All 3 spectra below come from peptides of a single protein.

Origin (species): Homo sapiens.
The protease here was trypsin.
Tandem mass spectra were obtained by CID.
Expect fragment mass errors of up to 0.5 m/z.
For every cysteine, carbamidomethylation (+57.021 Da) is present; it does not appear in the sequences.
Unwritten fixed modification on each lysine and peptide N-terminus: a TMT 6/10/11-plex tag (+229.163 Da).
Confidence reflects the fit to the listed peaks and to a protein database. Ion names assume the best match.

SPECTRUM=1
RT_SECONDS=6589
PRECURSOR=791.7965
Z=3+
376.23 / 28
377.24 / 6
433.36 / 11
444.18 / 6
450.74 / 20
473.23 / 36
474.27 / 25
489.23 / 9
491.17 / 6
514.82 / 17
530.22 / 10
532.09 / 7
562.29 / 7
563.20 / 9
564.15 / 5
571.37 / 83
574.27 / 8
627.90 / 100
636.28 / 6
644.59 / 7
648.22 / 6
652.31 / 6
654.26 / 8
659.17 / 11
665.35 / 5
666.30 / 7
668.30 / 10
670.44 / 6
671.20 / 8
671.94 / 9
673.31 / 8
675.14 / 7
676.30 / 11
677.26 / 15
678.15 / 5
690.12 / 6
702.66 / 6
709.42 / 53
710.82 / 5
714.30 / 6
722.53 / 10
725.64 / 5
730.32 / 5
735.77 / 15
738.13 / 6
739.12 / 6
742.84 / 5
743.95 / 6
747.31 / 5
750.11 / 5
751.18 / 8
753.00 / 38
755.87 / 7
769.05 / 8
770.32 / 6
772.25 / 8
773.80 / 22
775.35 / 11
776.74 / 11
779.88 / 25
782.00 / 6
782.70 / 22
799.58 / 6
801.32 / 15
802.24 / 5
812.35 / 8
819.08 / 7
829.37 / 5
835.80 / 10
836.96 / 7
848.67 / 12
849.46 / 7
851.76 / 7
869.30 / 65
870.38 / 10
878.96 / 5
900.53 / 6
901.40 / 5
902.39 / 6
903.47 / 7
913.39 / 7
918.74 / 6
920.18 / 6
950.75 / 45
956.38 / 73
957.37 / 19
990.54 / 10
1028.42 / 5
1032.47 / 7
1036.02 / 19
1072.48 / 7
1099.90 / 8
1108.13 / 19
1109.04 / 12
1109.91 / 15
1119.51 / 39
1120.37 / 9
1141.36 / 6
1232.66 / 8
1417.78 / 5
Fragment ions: y(4) 530.22 | y(5) 659.17 | y(6) 772.25 | y(7) 869.30 | y(8) 956.38 | y(9) 1119.51 | y(10) 1232.66 | y(11)++ 673.31 | b(2) 444.18 | b(4) 654.26 | b(6) 900.53 | b(6)++ 450.74 | b(7) 1028.42 | b(7)++ 514.82 | b(8)++ 571.37 | b(9)++ 627.90 | b(10) 1417.78 | b(10)++ 709.42 | b(11)++ 753.00 | b(16)++ 1036.02 | b(4)-H2O 636.28 | b(5) or b(12)++ 801.32 | y(7) M+1 870.38 | y(8) M+1 957.37 | y(9) M+1 1120.37
Plausible peptides:
* TIPLFVQLLYSPIENIQR (confident)

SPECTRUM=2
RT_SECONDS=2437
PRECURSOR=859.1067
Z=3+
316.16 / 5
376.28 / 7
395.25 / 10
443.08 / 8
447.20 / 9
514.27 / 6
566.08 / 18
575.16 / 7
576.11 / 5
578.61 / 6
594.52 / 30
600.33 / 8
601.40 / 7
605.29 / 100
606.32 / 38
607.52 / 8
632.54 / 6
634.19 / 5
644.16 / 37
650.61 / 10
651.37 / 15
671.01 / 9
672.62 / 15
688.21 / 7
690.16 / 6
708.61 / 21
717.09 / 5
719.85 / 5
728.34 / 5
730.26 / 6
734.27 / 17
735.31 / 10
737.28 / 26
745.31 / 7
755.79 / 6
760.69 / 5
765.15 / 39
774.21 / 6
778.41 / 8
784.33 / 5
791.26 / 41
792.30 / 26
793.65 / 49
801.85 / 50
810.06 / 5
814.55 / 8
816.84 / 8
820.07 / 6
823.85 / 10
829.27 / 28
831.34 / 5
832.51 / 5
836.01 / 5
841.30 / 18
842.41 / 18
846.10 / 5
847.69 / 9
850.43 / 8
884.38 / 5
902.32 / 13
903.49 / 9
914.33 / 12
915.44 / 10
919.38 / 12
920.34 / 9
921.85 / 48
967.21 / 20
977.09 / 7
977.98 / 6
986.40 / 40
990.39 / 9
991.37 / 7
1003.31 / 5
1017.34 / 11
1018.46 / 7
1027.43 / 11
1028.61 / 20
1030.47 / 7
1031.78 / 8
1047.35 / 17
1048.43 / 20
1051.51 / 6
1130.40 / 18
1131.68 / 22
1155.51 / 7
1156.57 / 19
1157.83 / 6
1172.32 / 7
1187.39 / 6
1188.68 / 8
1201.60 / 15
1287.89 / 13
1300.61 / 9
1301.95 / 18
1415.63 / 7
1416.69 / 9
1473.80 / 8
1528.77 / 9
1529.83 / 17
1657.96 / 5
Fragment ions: y(3) 395.25 | y(5) 605.29 | y(6) 734.27 | y(7) 791.26 | y(8) 919.38 | y(9) 990.39 | y(10) 1047.35 | b(4) 730.26 | b(5) 831.34 | b(6) 902.32 | b(7) 1017.34 | b(8) 1130.40 | b(9) 1187.39 | b(9)++ 594.52 | b(10) 1300.61 | b(11) 1415.63 | b(11)++ 708.61 | b(12) 1528.77 | b(12)++ 765.15 | b(13)++ 793.65 | b(16)++ 921.85 | b(17)++ 986.40 | b(21)++ 1201.60 | y(7)-NH3 774.21 | y(10)-NH3 1030.47 | y(18)-H2O++ 914.33 | b(12)-H2O++ 755.79 | b(13)-H2O++ 784.33 | y(5) M+1 606.32 | y(6) M+1 735.31 | y(7) M+1 792.30 | b(6) M+1 903.49 | y(9) M+1 991.37 | b(7) M+1 1018.46
Plausible peptides:
* AWNETADLGLDIGAQGEPLGYR (confident)

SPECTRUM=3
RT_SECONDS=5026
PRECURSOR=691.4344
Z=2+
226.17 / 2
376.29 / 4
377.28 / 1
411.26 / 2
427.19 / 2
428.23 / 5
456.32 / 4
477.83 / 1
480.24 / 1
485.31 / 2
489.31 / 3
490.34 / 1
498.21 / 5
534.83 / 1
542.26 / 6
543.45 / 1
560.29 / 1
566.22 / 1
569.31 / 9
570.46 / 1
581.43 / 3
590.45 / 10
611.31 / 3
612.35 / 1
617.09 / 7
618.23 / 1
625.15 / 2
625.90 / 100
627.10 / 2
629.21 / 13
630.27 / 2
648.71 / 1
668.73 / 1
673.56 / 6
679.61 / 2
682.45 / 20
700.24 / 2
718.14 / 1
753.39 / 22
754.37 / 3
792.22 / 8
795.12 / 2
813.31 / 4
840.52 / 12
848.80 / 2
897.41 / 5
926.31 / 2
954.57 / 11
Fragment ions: y(5) 485.31 | y(6) 542.26 | y(7) 629.21 | y(8) 700.24 | y(9) 813.31 | b(2) 456.32 | b(3) 569.31 | b(5) 753.39 | b(6) 840.52 | b(7) 897.41 | b(8) 954.57 | y(4)-NH3 411.26 | y(7)-H2O 611.31 | y(6) M+1 543.45 | b(3) M+1 570.46 | y(7)-H2O M+1 612.35 | y(7) M+1 630.27 | b(5) M+1 754.37
Plausible peptides:
* LIILASGGPQAL (confident)

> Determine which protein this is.
Catenin beta-1 (CTNNB1, P35222).

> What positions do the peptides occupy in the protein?
LIILASGGPQAL (313-324), TIPLFVQLLYSPIENIQR (595-612), AWNETADLGLDIGAQGEPLGYR (689-710).

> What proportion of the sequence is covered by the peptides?
Sequence coverage is 7% (52 of 781 residues).